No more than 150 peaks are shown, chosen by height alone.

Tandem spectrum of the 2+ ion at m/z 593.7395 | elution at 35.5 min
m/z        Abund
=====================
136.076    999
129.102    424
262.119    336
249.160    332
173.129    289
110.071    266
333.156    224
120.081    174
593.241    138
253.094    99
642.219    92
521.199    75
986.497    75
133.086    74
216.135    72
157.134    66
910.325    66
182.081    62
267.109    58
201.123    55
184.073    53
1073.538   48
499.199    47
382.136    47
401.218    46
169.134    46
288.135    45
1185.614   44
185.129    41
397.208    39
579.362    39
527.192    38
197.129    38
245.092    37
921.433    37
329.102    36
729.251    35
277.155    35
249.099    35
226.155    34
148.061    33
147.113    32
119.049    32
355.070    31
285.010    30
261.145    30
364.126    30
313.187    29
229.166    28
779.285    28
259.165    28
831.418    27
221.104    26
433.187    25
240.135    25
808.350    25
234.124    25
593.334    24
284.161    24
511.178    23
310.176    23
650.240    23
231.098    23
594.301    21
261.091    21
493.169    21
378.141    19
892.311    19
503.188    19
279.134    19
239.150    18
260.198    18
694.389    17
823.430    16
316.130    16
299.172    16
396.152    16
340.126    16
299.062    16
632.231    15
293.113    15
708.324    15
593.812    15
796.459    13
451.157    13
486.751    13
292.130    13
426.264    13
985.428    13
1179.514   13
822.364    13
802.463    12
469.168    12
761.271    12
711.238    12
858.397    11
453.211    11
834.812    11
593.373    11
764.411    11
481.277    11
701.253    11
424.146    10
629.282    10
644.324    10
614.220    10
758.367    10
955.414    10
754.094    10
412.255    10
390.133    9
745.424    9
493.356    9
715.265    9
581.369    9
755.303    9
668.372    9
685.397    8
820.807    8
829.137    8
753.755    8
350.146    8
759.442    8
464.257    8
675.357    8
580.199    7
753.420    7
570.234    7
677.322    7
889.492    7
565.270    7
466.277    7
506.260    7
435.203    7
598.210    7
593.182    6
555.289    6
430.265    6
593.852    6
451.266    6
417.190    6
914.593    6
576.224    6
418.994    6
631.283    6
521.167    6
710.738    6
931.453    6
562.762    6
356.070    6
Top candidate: YIMEEHDSY [99%]
Modified residues: none
Elemental formula: C52H71N11O19S
Theoretical neutral mass: 1185.4648 Da
Precursor error: -0.3 ppm
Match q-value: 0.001
Protein: Bridge-like lipid transfer protein family member 1 (BLTP1, Q2LD37)
Residues: 3058-3066
Taxon: Homo sapiens
Precursor neutral mass: 1185.464 Da
Annotated peaks:
  110.071 imm H
  136.076 imm Y
  182.081 y1
  249.160 a2
  277.155 b2
  340.126 int HDS
  364.126 int EHD-H2O
  378.141 int EEH-H2O
  382.136 int EHD
  390.133 int MEE
  396.152 int EEH
  469.168 int EHDS
  503.188 y4-H2O
  511.178 int EEHD
  521.199 y4
  527.192 int MEEH
  632.231 y5-H2O
  650.240 y5
  761.271 y6-H2O
  779.285 y6
  892.311 y7-H2O
  910.325 y7

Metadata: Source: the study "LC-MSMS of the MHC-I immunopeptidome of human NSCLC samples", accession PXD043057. The sample is from Homo sapiens. Recorded for this sample: material: lung tumor tissue; clinical group: non-small cell lung carcinoma; extract: MHC class I immunoprecipitation (W6/32), eluted peptides. Measurement was carried out with no protease digestion. These spectra were measured on orbitrap.